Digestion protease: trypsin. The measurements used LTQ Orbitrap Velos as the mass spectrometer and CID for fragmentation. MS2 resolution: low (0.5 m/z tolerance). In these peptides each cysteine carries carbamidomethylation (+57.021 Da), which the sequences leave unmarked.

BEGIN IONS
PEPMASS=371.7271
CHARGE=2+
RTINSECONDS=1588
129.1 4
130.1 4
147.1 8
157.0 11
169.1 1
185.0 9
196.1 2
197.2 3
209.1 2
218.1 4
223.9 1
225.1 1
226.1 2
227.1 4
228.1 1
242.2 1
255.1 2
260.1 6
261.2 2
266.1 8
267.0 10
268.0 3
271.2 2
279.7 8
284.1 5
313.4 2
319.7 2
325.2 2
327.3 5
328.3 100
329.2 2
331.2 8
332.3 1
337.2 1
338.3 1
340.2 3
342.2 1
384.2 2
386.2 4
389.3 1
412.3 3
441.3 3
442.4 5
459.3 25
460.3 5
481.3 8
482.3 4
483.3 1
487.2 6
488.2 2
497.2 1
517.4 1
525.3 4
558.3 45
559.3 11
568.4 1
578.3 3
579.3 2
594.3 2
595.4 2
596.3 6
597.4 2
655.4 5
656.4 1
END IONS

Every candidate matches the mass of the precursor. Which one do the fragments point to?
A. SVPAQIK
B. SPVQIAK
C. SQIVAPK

Best fit: B

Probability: 99%
Peak identities: 147.1 = y1, 218.1 = y2, 331.2 = y3, 459.3 = y4, 558.3 = y5, 279.7 = y5 2+, 655.4 = y6, 328.3 = y6 2+, 185.0 = b2, 284.1 = b3, 412.3 = b4, 525.3 = b5, 596.3 = b6, 129.1 = y1-H2O, 441.3 = y4-H2O, 266.1 = b3-H2O, 578.3 = b6-H2O, 157.0 = a2, 460.3 = y4 iso1, 559.3 = y5 iso1, 597.4 = b6 iso1, 656.4 = y6 iso1